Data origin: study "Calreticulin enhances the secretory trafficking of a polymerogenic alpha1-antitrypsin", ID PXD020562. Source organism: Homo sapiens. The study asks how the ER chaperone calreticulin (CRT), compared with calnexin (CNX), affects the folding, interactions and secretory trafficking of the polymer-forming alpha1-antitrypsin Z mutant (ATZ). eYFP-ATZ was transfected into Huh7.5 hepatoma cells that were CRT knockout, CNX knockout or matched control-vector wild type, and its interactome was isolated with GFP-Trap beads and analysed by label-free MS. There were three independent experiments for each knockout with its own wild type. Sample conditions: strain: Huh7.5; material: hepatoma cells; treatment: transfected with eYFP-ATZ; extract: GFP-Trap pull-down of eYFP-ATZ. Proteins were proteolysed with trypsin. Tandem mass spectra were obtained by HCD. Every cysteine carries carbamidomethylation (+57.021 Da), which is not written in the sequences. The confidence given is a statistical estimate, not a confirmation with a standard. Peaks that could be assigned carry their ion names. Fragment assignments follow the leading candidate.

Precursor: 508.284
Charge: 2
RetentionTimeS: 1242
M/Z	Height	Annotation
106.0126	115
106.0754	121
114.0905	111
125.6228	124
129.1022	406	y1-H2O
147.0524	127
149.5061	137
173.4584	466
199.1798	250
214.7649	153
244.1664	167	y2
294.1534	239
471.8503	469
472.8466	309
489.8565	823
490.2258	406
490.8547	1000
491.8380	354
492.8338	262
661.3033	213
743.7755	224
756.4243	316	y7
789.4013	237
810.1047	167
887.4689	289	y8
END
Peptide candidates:
#1 KMTGKPEPK (confidence 90%)
Elemental formula: C44H78N12O13S; Calculated mass: 1014.5532 Da; Intensity explained: 16%; Protein's organism: Homo sapiens